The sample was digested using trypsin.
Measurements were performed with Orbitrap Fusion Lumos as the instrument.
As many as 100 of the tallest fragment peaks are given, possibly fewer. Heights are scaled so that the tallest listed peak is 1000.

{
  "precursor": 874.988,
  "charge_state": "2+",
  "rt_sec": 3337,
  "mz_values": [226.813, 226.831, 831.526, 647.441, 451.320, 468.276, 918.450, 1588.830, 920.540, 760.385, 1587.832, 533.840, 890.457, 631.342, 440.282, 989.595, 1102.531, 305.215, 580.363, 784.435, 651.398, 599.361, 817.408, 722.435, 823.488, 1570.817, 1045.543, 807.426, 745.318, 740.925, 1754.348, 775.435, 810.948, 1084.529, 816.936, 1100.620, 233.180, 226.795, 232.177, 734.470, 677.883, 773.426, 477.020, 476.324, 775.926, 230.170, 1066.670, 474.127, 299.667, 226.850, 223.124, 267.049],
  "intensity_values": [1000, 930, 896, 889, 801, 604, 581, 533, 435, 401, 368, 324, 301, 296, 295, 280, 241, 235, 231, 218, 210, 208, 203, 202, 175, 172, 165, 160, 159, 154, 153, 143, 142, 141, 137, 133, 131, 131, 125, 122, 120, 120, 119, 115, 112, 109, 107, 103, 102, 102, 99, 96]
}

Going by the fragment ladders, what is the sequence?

The uncharged mass of the precursor at m/z 874.988 (2+) is 1747.961 Da.

In the y series, reading runs from the C-terminus and begins at water plus a proton (19.018):
y1 451.320: +432.302 = K(+304.21)
y3 647.441: +196.121 = perhaps P + V (order unknown)
y4 734.470: +87.029 = S
y5 831.526: +97.056 = P
y7 989.595: +158.069 = perhaps A + S, or G + T (order unknown)
Whole peptide (MH+) minus the last y ion: 759.37 = an open gap

b ions, from the N-terminus, starting at a proton (1.007):
b1 468.276: +467.269 = Y with the terminal +304.21
b2 631.342: +163.066 = Y
b3 760.385: +129.043 = possibly E
b4 817.408: +57.023 = G
b5 918.450: +101.042 = T
b7 1102.531: +184.081 = perhaps P + S (order unknown)
Remainder from the last b ion to MH+ minus water: 628.43 = an open gap

Result: (+304.21)-YY[gap 129.043]GTPS[gap 196.121]K(+304.21), incomplete where a mass is shown.

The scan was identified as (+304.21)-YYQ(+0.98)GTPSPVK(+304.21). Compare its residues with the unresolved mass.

Q(+0.98) weighs 129.043, for the gap of 129.043.
PV weighs 196.121, for the gap of 196.121.
Total: 1747.964 Da calculated, 1747.961 Da from the precursor.

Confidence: very strong, 99%
Peak annotations: y5 = 831.526, y3 = 647.441, y1 = 451.320, b1 = 468.276, b5 = 918.450, b3 = 760.385, a5 = 890.457, b2 = 631.342, a1 = 440.282, y7 = 989.595, b7 = 1102.531, cleaved tag = 305.215, b4 = 817.408, b7-H2O = 1084.529, y8-H2O = 1100.620, y4 = 734.470